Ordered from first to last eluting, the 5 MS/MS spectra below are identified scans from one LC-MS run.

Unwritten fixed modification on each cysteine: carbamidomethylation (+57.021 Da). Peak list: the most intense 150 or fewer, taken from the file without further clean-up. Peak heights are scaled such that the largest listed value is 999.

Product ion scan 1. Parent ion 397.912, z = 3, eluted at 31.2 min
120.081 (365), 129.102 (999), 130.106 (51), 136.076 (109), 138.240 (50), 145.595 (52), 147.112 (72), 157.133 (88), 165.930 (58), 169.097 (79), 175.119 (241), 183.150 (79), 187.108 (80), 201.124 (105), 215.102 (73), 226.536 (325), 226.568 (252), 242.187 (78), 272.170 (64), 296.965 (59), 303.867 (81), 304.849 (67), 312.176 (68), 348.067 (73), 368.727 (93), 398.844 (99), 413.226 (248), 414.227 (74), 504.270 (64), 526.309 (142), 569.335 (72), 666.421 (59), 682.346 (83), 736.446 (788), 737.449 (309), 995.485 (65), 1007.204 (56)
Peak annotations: 175.119 (y1), 312.176 (y2), 413.226 (y3), 526.309 (y4), 736.446 (y6), 368.727 (y6 2+), 215.102 (b2), 666.421 (b6), 187.108 (a2), 414.227 (y3 M+1), 737.449 (y6 M+1)
Peptide matches:
1) VDLKPLITHR - 99%
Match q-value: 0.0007
Measured neutral mass: 1190.714 Da

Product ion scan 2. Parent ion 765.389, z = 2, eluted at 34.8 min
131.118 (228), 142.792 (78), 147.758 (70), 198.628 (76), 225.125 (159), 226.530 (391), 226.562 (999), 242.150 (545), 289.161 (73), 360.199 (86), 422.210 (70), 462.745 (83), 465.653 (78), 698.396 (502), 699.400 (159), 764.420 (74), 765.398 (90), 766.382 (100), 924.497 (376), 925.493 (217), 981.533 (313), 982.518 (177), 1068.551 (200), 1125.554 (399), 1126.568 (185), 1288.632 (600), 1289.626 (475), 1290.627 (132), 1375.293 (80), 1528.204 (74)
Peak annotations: 289.161 (y2), 360.199 (y3), 698.396 (y6), 924.497 (y8), 462.745 (y8 2+), 1068.551 (y10), 1125.554 (y11), 1288.632 (y12), 242.150 (b2), 225.125 (b2-NH3), 699.400 (y6 M+1), 925.493 (y8 M+1), 1289.626 (y12 M+1), 1290.627 (y12 M+2)
Peptide matches:
1) IQYGSGPEPIQANR - 99%
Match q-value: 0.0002
Measured neutral mass: 1528.763 Da

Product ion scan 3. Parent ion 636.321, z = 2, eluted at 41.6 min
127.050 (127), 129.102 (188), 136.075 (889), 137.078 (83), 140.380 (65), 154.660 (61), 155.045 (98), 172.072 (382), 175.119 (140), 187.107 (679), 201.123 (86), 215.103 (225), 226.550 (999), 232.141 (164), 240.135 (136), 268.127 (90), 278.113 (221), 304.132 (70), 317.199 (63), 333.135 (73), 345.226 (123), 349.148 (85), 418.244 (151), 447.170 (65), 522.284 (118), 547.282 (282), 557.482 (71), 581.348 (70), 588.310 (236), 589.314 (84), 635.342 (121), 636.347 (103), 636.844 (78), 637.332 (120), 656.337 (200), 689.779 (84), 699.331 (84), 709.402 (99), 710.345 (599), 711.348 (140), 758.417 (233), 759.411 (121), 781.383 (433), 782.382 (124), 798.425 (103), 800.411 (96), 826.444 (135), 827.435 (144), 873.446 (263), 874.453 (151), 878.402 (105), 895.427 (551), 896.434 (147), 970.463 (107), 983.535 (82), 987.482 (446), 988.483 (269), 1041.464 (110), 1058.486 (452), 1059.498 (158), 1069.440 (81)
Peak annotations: 175.119 (y1), 232.141 (y2), 345.226 (y3), 588.310 (y5), 758.417 (y7), 873.446 (y8), 987.482 (y9), 172.072 (b2), 970.463 (y9-NH3), 155.045 (b2-NH3), 268.127 (b3-NH3), 589.314 (y5 M+1), 874.453 (y8 M+1), 988.483 (y9 M+1)
Peptide matches:
1) GNINDGINELGR - 99%
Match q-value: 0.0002
Measured neutral mass: 1270.627 Da
Probably mixed in: DVYNAYETAAR/2 at m/z 636.80, with 215.103 (b2), 418.244 (y4), 547.282 (y5), 710.345 (y6), 781.383 (y7), 895.427 (y8), 1058.486 (y9)

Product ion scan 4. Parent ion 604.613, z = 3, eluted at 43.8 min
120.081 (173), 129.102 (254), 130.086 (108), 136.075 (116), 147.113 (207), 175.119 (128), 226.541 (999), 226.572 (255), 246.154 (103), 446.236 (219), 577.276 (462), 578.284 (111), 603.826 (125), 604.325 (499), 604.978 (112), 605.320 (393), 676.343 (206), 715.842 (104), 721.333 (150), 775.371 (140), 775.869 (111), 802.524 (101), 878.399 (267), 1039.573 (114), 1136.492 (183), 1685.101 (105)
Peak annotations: 175.119 (y1), 246.154 (y2), 446.236 (y4), 577.276 (y5), 676.343 (b6), 878.399 (b8), 1136.492 (b10), 136.075 (immonium Y), 578.284 (y5 M+1)
Peptide matches:
1) YGRLDASDEEVMEAAR - 90%
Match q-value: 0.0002
Measured neutral mass: 1810.817 Da

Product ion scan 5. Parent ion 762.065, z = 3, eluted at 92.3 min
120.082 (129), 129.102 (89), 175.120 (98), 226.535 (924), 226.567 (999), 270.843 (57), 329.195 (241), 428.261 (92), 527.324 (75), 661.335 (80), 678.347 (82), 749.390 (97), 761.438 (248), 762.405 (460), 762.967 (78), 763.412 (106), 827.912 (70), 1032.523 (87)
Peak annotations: 175.120 (y1), 329.195 (y3), 428.261 (y4), 527.324 (y5), 1032.523 (y10), 678.347 (b7), 749.390 (b8), 661.335 (b7-NH3), 120.082 (immonium F)
Peptide matches:
1) QGPNPLAAFGVSIGTEM[+15.9949]AVVPGR - 90%
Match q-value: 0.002
Measured neutral mass: 2283.173 Da

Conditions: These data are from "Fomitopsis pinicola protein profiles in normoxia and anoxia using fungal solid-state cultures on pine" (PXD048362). Species of origin: Fomitopsis pinicola. enzyme=trypsin. The experiment used Orbitrap Exploris 480 as its mass spectrometer.